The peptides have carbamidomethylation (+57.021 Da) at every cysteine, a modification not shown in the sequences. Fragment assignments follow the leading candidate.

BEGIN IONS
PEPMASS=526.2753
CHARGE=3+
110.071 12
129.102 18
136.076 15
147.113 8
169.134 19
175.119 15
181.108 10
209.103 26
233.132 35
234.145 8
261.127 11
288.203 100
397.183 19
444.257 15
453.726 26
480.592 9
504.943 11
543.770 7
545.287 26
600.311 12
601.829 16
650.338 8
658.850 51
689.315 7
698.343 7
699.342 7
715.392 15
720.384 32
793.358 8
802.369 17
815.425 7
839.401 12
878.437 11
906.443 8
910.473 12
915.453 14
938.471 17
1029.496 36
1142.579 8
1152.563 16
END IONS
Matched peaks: 175.12 [y1], 233.13 [a2], 261.13 [b2], 288.20 [y2], 444.26 [y7^2], 504.94 [parent-CH4SO^3], 545.29 [y9^2], 601.83 [y10^2], 650.34 [y11-NH3^2], 658.85 [y11^2], 715.39 [y12^2], 1029.50 [b9-NH3]
Peptide call: M[Oxidation]LNISDSLRQDIR
Chance of being right: 99%
Chemical formula: C64H113N21O23S; Share of listed intensity explained: 48%; Bond coverage: 7 of 12; Neutral mass: 1575.804 Da; Order not shown by the fragments: S5-D6, S7-D11

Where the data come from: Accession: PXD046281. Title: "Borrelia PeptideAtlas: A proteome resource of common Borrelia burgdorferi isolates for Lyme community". Source organism: Borreliella burgdorferi. Sample details: run type: fraction series; strain: B31-5A4; extract: total proteome, high pH reversed-phase fractionation; fraction: fraction 2.